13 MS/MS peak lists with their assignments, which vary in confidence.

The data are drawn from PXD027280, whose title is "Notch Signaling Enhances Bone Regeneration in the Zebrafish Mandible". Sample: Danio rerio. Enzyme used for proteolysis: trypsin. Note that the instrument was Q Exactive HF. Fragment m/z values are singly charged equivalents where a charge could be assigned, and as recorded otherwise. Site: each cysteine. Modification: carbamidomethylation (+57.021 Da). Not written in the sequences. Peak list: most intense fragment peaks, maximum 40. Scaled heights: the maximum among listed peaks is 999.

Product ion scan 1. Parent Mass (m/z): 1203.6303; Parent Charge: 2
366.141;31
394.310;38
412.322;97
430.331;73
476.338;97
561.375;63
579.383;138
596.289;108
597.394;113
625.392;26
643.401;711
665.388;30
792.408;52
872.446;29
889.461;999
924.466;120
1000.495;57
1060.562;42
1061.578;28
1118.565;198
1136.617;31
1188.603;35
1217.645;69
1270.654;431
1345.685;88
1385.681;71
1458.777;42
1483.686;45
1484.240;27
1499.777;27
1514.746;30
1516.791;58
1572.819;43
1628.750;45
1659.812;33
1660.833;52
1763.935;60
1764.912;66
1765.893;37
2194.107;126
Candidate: LLDFGSLSNLQVTQPPVGMNFK picked at isotope +1, probability 90%
Mods: none
Calculated mass: 2404.2461 Da
Ions assigned:
y5 596.289
y7 792.408
y8 889.461
y10 1118.565
y11 1217.645
y12 1345.685
y13 1458.777
y14 1572.819
b10 1060.562
b11 1188.603
b14 1516.791
y8-NH3 872.446
y9-NH3 1000.495
b12-NH3 1270.654
b14-NH3 1499.777

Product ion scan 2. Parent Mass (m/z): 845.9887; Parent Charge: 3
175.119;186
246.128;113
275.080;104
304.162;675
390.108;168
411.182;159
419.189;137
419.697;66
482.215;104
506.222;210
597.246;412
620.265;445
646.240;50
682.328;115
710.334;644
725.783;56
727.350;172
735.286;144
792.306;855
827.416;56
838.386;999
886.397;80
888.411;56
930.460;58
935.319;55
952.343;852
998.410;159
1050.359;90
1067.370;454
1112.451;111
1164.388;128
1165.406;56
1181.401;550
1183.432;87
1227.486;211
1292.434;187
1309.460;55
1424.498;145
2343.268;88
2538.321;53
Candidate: CIHADLQCNDQNDCGDNSDER, probability 99%
Mods: only the fixed ones
Calculated mass: 2534.9445 Da
Ions assigned:
y1 175.119
y2 304.162
y3 419.189
y4 506.222
y5 620.265
y6 735.286
y7 792.306
y8 952.343
y9 1067.370
y10 1181.401
y11 1309.460
y12 1424.498
b3 411.182
b4 482.215
b5 597.246
b6 710.334
b7 838.386
b7²⁺ 419.697
b8 998.410
b9 1112.451
b10 1227.486
y8-NH3 935.319
y10-NH3 1164.388
y11-NH3 1292.434
y11-H2O²⁺ 646.240
a2 246.128
int(CN) 275.080
int(CND) 390.108

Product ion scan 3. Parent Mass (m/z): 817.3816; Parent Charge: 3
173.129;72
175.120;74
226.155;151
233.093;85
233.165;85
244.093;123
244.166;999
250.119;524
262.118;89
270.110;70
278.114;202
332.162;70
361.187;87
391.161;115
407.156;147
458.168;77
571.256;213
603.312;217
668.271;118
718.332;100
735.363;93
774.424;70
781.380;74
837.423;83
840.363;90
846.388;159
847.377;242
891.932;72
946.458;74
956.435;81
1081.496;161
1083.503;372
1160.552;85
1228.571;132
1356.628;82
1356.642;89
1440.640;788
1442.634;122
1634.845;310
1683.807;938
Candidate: NYENFVPGDAFIHVEDFPDPK, probability 99%
Mods: none
Calculated mass: 2449.1226 Da
Protein's organism: Danio rerio
Ions assigned:
y2 244.166
y5 603.312
y6 718.332
y7 847.377
y8 946.458
y9 1083.503
y15 1683.807
y16²⁺ 891.932
b2 278.114
b3 407.156
b5 668.271
y2-H2O 226.155
b7-H2O 846.388
a2 250.119
int(EN) 244.093
int(NF) 262.118
int(PGD) 270.110
int(NFV) 361.187
int(ENF) 391.161

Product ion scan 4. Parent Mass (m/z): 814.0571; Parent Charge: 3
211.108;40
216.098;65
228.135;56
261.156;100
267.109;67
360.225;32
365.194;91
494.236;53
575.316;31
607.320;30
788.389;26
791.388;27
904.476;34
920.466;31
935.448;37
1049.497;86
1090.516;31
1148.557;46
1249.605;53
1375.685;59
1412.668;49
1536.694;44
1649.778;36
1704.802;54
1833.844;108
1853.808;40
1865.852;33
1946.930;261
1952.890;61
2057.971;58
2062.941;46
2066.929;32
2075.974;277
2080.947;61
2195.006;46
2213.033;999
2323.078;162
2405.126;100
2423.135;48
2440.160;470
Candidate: VQHELEEAEERADISESQVNK, probability 99%
Mods: none
Calculated mass: 2439.1514 Da
Ions assigned:
y2 261.156
y3 360.225
y5 575.316
y7 791.388
y8 904.476
y12 1375.685
y14²⁺ 788.389
y15 1704.802
y16 1833.844
y17 1946.930
y18 2075.974
y19 2213.033
b2 228.135
b3 365.194
b4 494.236
b5 607.320
b13 1536.694
b14 1649.778
b16 1865.852
b17 1952.890
b18 2080.947
b19²⁺ 1090.516
y18-H2O 2057.971
y19-H2O 2195.006
y20-H2O 2323.078
b2-NH3 211.108
b18-H2O 2062.941
precursor 2440.160
int(SQ) 216.098
int(HE) 267.109

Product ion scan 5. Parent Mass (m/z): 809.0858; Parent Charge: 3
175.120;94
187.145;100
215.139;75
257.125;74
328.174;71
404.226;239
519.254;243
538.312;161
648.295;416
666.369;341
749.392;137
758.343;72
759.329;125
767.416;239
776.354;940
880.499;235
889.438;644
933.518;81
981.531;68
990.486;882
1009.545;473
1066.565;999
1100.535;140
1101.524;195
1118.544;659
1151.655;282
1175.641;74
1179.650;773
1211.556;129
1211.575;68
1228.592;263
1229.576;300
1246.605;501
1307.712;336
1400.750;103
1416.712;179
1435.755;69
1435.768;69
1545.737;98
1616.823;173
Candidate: GRNPLQTLEGIQQTIQEDTQR, probability 99%
Mods: none
Calculated mass: 2424.2357 Da
Protein's organism: Danio rerio
Ions assigned:
y1 175.120
y3 404.226
y4 519.254
y5 648.295
y6 776.354
y7 889.438
y8 990.486
y9 1118.544
y10 1246.605
y12 1416.712
b3 328.174
b5 538.312
b6 666.369
b7 767.416
b8 880.499
b9 1009.545
b10 1066.565
b11 1179.650
b12 1307.712
b13 1435.768
y6-H2O 758.343
y6-NH3 759.329
y9-H2O 1100.535
y9-NH3 1101.524
y10-H2O 1228.592
y10-NH3 1229.576
a11 1151.655
int(TL-CO) 187.145
int(TL) 215.139
int(QQ) 257.125

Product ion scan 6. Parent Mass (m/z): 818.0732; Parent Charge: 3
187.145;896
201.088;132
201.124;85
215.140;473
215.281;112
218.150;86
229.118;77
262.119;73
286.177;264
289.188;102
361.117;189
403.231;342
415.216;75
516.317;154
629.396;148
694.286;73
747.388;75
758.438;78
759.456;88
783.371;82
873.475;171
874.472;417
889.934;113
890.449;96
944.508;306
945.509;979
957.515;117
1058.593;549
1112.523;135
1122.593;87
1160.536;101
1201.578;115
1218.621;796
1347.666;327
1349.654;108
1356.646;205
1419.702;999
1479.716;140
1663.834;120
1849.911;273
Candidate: LDFNLADAINQDFLNTRTNEK, probability 90%
Mods: none
Calculated mass: 2451.2030 Da
Protein's organism: Danio rerio
Ions assigned:
y9 1122.593
y12 1479.716
y14 1663.834
y15²⁺ 889.934
y16 1849.911
b2 229.118
y8-H2O 957.515
y11-H2O 1347.666
a2 201.124

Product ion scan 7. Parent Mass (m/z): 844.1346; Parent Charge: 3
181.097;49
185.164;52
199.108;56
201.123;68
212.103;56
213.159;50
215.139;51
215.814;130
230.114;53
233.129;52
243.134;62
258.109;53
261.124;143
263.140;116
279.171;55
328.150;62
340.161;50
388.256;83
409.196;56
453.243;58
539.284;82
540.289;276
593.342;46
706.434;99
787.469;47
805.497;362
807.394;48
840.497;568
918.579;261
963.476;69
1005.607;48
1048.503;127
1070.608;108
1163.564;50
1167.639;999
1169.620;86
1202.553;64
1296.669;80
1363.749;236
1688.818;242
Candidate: LLQHTLVLSTQEPTEPNQILQK, probability 90%
Mods: none
Calculated mass: 2529.3803 Da
Ions assigned:
y3 388.256
y7 840.497
y10 1167.639
y11 1296.669
b5 593.342
b6 706.434
b7 805.497
b8 918.579
b9 1005.607
b12 1363.749
int(PT-H2O) 181.097
int(LV-CO) 185.164
int(PT) 199.108
int(LS) 201.123
int(PN) 212.103
int(LV) 213.159
int(TL) 215.139
int(TQ) 230.114
int(QE) 258.109
int(EPT) 328.150
int(PNQ) 340.161
int(PNQI) 453.243

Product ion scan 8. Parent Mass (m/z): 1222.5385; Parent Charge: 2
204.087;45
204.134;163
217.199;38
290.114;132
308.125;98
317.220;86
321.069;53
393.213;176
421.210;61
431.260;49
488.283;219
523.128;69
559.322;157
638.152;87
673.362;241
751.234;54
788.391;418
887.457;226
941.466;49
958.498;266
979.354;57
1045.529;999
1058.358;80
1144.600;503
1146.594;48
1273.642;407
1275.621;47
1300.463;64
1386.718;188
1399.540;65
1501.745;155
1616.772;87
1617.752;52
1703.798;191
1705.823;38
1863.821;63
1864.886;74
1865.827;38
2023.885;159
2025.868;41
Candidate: YSGICCSDDLEVSAVDNAGNIGK, probability 99%
Mods: only the fixed ones
Calculated mass: 2443.0632 Da
Protein's organism: Danio rerio
Ions assigned:
y2 204.134
y3 317.220
y4 431.260
y5 488.283
y6 559.322
y7 673.362
y8 788.391
y9 887.457
y10 958.498
y11 1045.529
y12 1144.600
y13 1273.642
y14 1386.718
y15 1501.745
y16 1616.772
y17 1703.798
y18 1863.821
y19 2023.885
b3 308.125
b4 421.210
b9 1058.358
b11 1300.463
b12 1399.540
y10-NH3 941.466
b3-H2O 290.114
a4 393.213
int(CC) 321.069
int(CCSD) 523.128

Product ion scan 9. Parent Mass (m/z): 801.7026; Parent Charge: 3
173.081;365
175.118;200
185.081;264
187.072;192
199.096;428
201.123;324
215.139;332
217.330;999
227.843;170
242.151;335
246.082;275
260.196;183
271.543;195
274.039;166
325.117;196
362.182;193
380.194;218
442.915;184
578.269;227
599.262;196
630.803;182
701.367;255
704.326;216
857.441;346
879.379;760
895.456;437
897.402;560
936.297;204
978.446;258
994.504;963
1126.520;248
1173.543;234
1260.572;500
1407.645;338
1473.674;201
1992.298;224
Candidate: ELHSEVDSVFSYDGHFYMIK, probability 90%
Mods: none
Calculated mass: 2402.0889 Da
Protein's organism: Danio rerio
Ions assigned:
y2 260.196
y5 701.367
y7 895.456
y9 1173.543
y10 1260.572
y11 1407.645
y11²⁺ 704.326
b3 380.194
b8 897.402
y9-H2O²⁺ 578.269
b3-H2O 362.182
b8-H2O 879.379
b9-H2O 978.446
a2 215.139

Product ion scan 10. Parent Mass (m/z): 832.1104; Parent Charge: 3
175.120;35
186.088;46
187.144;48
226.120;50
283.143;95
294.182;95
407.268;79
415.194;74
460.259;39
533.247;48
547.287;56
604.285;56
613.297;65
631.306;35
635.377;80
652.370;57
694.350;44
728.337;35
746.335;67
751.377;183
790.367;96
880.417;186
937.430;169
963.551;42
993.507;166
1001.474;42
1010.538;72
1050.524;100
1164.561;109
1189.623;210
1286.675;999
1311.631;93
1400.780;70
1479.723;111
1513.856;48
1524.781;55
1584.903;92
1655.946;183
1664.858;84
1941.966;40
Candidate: SASPPVLLDLSQPPVIEGFSPTSR, probability 90%
Mods: none
Calculated mass: 2493.3115 Da
Protein's organism: Danio rerio
Ions assigned:
y1 175.120
y4 460.259
y5 547.287
y6 694.350
y7 751.377
y8 880.417
y9 993.507
y11 1189.623
y12 1286.675
b7 652.370
int(QP) 226.120
int(PPV) 294.182
int(PPVL) 407.268
int(PPVLLD) 635.377

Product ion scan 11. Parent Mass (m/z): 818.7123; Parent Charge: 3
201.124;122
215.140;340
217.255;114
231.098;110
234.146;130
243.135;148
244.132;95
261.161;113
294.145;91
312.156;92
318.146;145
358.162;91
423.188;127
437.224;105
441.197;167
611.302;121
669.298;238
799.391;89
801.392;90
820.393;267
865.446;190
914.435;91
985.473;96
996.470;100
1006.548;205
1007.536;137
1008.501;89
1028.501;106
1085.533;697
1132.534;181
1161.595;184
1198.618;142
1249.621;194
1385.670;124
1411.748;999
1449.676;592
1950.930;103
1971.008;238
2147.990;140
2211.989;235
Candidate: IEDMAM(+15.99)M(+15.99)THLNEPCVLYNLK, probability 20% or IEDM(+15.99)AM(+15.99)MTHLNEPCVLYNLK, probability 20% or IEDM(+15.99)AMM(+15.99)THLNEPCVLYNLK, probability 20% or another sequence or form, probability 40%
Positional isomers that this scan does not fully resolve.
Ions assigned, assuming the first:
y8 1006.548
y10 1249.621
y18 2211.989
b2 243.135
b3 358.162
y18-CH4SO 2147.990
a2 215.140

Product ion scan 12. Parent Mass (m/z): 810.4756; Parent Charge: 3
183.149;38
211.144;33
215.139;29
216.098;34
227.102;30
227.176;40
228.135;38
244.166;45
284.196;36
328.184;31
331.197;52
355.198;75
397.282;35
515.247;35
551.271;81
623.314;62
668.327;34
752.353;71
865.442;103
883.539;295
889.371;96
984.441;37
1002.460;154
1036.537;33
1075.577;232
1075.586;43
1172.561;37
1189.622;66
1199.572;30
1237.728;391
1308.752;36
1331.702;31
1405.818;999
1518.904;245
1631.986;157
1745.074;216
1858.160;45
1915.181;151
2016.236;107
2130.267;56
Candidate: ADLNTGLLLLPAPEKPITVQGLR, probability 99%
Mods: none
Calculated mass: 2428.4053 Da
Protein's organism: Danio rerio
Ions assigned:
y8 883.539
y11 1237.728
y13 1405.818
y14 1518.904
y15 1631.986
y16 1745.074
y17 1858.160
y18 1915.181
y19 2016.236
y20 2130.267
b5 515.247
b7-NH3 668.327
int(LP-CO) 183.149
int(LP) 211.144
int(IT) 215.139
int(NT) 216.098
int(PE) 227.102
int(LL) 227.176
int(LN) 228.135
int(GLL) 284.196
int(PEK) 355.198
int(GLLL) 397.282

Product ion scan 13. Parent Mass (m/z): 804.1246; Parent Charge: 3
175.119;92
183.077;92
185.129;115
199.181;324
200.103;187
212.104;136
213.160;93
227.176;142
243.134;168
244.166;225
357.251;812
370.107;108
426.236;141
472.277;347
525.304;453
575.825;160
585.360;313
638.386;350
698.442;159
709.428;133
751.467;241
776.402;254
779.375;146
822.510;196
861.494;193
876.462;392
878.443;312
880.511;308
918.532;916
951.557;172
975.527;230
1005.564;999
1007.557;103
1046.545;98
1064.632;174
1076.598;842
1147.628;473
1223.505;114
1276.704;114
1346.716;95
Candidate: IAPGTGLVLLEAQAASGYIIDPIK, probability 99%
Mods: none
Calculated mass: 2409.3519 Da
Protein's organism: Danio rerio
Ions assigned:
y3 357.251
y4 472.277
y5 585.360
y6 698.442
y7 861.494
y8 918.532
y9 1005.564
y10 1076.598
y11 1147.628
y13 1346.716
b2 185.129
b8 709.428
b9 822.510
b11 1064.632
int(LL-CO) 199.181
int(AQ) 200.103
int(LV) 213.160
int(LL) 227.176
int(LE) 243.134
int(PGTGL) 426.236
int(PGTGLV) 525.304